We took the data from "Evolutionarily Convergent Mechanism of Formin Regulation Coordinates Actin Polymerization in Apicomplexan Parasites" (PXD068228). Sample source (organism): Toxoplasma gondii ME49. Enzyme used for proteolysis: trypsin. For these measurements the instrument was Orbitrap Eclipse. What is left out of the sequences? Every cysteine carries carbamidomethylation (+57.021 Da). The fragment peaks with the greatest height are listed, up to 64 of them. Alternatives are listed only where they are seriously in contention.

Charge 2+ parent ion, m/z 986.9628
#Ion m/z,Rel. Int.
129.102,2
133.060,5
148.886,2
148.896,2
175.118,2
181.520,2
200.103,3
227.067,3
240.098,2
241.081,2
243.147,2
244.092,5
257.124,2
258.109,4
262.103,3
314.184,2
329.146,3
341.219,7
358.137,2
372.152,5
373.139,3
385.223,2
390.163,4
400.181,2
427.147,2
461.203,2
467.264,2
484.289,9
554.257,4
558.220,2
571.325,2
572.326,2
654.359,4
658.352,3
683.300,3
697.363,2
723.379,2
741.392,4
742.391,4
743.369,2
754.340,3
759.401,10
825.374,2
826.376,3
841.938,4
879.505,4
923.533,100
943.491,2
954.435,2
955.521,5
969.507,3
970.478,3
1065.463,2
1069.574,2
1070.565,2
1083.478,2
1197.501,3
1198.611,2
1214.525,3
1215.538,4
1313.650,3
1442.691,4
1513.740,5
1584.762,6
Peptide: KNAAVSSTPVNQDEAAQEN
Conf.: 99%
Mods: none; Mass error: -1.2 ppm; Share of listed intensity explained: 32%; Residues whose order the peaks leave open: K1-N2, P9-V10, Q12-A15
Peak labels:
133.060 → y1
262.103 → y2
390.163 → y3
461.203 → y4
1214.525 → y11
243.147 → b2
314.184 → b3
385.223 → b4
484.289 → b5
571.325 → b6
658.352 → b7
759.401 → b8
955.521 → b10
1069.574 → b11
244.092 → y2-H2O
372.152 → y3-H2O
373.139 → y3-NH3
1197.501 → y11-NH3
467.264 → b5-NH3
741.392 → b8-H2O
257.124 → int NAA
329.146 → int AQE
358.137 → int NQD
400.181 → int EAAQ
554.257 → int PVNQD
683.300 → int PVNQDE
1215.538 → y11 13C